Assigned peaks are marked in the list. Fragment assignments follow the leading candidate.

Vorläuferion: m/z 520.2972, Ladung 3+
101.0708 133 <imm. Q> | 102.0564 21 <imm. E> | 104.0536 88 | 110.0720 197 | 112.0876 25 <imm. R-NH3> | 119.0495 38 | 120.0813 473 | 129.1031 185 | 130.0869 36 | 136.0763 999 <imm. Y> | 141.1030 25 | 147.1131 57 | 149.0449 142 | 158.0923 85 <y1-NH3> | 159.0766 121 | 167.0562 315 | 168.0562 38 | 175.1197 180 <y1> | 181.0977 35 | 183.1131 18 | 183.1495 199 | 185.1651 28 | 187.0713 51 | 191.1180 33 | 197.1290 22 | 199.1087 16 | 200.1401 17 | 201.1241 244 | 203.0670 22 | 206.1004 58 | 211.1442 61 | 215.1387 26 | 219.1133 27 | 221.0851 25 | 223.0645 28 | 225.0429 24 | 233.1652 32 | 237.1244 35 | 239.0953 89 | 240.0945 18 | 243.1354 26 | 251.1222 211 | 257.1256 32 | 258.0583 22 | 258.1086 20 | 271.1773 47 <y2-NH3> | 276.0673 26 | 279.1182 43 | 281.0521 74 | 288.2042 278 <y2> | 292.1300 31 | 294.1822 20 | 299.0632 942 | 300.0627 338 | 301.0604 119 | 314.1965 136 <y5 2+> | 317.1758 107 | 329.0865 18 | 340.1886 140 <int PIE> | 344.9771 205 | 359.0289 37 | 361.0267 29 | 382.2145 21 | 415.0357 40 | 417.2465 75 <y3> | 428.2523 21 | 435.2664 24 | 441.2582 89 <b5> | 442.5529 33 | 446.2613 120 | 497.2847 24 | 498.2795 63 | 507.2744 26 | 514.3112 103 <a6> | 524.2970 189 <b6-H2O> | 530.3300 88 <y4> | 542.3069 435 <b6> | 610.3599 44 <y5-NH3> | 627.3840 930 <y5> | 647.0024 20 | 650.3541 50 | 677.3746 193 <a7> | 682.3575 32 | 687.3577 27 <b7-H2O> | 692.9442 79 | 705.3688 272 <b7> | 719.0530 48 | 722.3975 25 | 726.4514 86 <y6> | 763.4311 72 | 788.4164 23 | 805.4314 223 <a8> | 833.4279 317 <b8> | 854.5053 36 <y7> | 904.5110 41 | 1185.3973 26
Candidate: RVGGATYQVPIEIR (very strong)
Formula: C69H115N21O20 | Calculated monoisotopic mass: 1557.8627 Da | Bonds covered: 9 of 13 | Neutral mass: 1557.870 Da

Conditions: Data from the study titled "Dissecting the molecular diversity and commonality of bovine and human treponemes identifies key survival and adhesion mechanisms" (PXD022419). The sample: organism: Treponema sp. T19; material: cell pellet. Digest: trypsin. MS/MS acquired on Q Exactive.